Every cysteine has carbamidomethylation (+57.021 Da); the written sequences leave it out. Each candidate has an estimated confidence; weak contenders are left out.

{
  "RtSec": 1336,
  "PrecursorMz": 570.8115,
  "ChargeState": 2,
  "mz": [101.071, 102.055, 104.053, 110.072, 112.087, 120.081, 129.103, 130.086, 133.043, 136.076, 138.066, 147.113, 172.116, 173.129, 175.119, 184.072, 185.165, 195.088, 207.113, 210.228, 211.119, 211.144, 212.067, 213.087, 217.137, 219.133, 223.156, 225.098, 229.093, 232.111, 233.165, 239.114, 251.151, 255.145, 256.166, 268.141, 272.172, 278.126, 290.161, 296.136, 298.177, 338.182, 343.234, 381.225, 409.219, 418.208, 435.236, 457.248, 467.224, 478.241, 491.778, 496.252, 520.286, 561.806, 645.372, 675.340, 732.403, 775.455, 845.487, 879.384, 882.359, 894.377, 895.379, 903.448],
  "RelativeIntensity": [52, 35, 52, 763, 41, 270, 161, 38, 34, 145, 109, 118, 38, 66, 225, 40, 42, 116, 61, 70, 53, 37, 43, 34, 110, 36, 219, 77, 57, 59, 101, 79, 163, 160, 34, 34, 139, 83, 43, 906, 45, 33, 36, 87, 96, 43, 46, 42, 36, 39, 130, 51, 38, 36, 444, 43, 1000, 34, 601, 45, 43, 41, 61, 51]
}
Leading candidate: TGHISPLYPR (confident)
PTMs: none; Molecular formula: C52H81N15O14; Calculated monoisotopic mass: 1139.6087 Da; Precursor error: -0.3 ppm; Intensity explained: 71%; Cleavages seen: 8 of 9; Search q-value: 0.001
Explained peaks: immonium H at 110.072, immonium R-NH3 at 112.087, immonium Y at 136.076, y1 at 175.119, int(GH) at 195.088, int(PL) at 211.144, int(HI-CO) at 223.156, int(HI) at 251.151, y2-NH3 at 255.145, a3 at 268.141, y2 at 272.172, b3-H2O at 278.126, b3 at 296.136, int(ISP) at 298.177, int(HIS) at 338.182, a4 at 381.225, b4 at 409.219, y3-NH3 at 418.208, y3 at 435.236, b5-H2O at 478.241, y8(2+) at 491.778, b5 at 496.252, y9(2+) at 520.286, precursor-H2O(2+) at 561.806, y5 at 645.372, y6 at 732.403, y7 at 845.487

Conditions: Digest: trypsin. Measured on Q Exactive HF.